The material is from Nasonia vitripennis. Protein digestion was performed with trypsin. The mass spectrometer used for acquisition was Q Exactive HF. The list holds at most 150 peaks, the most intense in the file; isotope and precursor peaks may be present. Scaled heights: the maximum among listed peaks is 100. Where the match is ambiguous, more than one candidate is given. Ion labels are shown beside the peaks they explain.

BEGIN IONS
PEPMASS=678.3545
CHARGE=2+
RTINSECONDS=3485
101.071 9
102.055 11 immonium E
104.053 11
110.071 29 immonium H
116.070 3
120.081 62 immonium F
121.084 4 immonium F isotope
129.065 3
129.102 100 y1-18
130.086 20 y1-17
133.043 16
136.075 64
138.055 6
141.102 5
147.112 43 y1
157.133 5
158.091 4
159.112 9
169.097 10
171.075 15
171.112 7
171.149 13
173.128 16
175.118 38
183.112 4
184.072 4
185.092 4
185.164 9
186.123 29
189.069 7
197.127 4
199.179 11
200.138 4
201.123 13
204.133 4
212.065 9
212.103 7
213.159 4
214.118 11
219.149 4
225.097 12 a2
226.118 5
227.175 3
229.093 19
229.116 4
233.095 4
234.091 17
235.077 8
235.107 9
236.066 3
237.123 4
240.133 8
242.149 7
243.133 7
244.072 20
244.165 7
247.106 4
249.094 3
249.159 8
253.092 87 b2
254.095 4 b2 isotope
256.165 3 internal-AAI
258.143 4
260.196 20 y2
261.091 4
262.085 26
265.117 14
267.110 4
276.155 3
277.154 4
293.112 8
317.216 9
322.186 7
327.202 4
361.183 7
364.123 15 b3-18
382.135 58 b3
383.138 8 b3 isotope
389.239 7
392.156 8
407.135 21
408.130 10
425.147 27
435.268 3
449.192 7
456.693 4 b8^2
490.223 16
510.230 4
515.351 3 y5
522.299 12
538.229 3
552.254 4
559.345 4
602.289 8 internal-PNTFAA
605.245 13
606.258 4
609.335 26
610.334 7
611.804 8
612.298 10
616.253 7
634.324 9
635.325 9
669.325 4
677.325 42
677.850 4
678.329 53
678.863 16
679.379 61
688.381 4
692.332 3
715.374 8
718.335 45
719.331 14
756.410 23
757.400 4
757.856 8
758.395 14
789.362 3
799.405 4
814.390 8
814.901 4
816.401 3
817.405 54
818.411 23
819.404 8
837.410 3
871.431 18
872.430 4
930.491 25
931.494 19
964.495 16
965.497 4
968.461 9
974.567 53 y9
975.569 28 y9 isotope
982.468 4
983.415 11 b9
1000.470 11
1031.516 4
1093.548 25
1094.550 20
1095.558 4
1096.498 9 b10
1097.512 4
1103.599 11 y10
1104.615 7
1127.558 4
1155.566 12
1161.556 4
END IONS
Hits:
* DHEPNTFAAILK (confident)
Elemental formula: C61H94N16O19 | Calculated mass: 1354.6881 Da | Explained intensity: 30% | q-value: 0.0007 | Source protein: Sulfatase N-terminal domain-containing protein (A0A7M6UCQ7) | Residues the ladder does not order: D1-H2, P4-F7
Probably co-isolated: C(cam)TYLVLDEADR, 2+, precursor 677.82. Ions: 175.118 -> y1; 262.085 -> b2; 361.183 -> y3; 425.147 -> b3; 490.223 -> y4; 538.229 -> b4; 718.335 -> y6; 817.405 -> y7; 930.491 -> y8; 1093.548 -> y9